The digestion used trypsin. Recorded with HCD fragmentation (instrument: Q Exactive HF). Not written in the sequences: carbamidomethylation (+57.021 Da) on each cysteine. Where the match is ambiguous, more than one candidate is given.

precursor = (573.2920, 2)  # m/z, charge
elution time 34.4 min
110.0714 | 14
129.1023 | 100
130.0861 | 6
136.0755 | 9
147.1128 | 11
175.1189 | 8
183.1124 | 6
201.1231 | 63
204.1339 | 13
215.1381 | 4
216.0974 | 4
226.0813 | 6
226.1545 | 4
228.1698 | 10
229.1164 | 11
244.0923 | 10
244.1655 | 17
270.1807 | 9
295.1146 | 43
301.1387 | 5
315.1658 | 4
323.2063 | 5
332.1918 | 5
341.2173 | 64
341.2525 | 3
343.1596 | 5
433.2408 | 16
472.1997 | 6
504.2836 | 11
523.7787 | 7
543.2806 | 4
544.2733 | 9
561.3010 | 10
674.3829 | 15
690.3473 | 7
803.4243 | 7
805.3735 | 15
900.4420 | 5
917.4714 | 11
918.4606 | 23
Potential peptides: {"DLNELQTQGK": 0.99}
Monoisotopic mass: 1144.5724 Da
Matched intensity: 51%
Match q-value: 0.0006
Precursor neutral mass: 1144.569 Da
Assignments: 129.10 (y1-H2O+), 130.09 (y1-NH3+), 147.11 (y1+), 201.12 (a2+), 204.13 (y2+), 229.12 (b2+), 315.17 (a3+), 332.19 (y3+), 343.16 (b3+), 433.24 (y4+), 472.20 (b4+), 543.28 (y5-H2O+), 544.27 (y5-NH3+), 561.30 (y5+), 674.38 (y6+), 803.42 (y7+), 900.44 (y8-NH3+), 917.47 (y8+)